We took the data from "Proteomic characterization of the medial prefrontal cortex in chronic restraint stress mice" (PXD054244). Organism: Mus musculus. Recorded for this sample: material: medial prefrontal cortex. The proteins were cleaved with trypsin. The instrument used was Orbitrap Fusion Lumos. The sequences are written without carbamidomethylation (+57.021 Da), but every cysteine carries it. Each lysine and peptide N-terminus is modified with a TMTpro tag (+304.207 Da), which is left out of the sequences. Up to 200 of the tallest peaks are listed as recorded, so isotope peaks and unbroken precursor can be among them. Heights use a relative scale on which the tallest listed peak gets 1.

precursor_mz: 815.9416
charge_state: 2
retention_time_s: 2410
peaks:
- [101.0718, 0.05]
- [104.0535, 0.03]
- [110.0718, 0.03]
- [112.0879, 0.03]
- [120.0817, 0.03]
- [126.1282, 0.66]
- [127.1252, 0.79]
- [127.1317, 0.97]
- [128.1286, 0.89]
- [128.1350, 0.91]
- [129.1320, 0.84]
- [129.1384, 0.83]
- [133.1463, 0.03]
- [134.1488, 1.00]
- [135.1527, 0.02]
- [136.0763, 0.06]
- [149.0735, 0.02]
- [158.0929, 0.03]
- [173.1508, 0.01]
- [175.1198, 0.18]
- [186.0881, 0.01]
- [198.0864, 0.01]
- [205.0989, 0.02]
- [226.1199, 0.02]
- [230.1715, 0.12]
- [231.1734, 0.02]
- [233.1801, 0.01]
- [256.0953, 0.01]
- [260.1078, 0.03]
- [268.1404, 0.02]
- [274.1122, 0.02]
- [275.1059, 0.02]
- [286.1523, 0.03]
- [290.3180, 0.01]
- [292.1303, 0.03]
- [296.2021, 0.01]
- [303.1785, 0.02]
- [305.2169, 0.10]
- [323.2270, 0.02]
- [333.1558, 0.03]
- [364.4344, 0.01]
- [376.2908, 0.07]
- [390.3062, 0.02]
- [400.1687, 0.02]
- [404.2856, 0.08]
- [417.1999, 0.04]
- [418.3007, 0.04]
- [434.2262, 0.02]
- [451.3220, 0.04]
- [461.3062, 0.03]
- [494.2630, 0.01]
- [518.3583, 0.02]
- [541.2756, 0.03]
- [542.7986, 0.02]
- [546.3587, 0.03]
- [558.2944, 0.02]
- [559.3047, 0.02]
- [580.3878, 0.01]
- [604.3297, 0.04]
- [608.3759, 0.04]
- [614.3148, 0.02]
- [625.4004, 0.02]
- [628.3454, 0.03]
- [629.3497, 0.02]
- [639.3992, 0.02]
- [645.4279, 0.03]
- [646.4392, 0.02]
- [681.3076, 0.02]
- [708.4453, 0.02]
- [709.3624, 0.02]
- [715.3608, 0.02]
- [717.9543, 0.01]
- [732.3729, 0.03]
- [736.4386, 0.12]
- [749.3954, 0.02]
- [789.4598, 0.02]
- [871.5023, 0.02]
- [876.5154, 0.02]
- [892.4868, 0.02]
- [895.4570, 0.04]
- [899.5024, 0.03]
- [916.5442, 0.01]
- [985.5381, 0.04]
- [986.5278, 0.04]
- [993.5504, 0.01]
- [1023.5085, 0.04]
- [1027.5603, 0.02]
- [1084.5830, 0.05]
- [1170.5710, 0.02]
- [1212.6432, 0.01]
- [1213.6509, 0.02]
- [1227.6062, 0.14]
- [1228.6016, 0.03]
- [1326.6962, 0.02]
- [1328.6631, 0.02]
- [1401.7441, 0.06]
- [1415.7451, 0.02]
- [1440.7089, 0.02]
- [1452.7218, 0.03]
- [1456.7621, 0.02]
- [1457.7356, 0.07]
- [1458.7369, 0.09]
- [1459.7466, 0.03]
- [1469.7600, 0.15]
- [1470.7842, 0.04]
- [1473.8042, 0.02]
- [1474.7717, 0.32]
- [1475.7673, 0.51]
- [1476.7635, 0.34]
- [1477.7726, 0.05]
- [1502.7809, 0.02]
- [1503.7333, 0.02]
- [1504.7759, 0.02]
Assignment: VGFQYQGIMQR
Reliability: high, 99%
Runners-up: none
Modified residues: only the fixed ones | Calculated mass: 1629.8622 Da | Precursor mass error: +4.0 ppm | Explained intensity: 74% | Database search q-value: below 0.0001 | Protein's organism: Mus musculus | Residues the ladder does not order: none
Ion assignments:
101.0718: Imm-Q
104.0535: Imm-M
112.0879: Imm-R-NH3
120.0817: Imm-F
126.1282: reporter
127.1252: reporter
127.1317: reporter
128.1286: reporter
128.1350: reporter
129.1320: reporter
129.1384: reporter
133.1463: reporter
134.1488: reporter
135.1527: reporter
136.0763: Imm-Y
158.0929: y1-NH3
175.1198: y1
286.1523: y2-NH3
303.1785: y2
305.2169: tag ion
333.1558: internal GFQ
376.2908: a1
404.2856: b1
417.1999: y3-NH3
434.2262: y3
461.3062: b2
580.3878: a3
604.3297: y5
608.3759: b3
614.3148: y10 2+
708.4453: a4
715.3608: y6-NH3
732.3729: y6
736.4386: b4
871.5023: a5
895.4570: y7
899.5024: b5
1023.5085: y8
1027.5603: b6
1084.5830: b7
1170.5710: y9
1227.6062: y10
1228.6016: y10 isotope
1456.7621: b10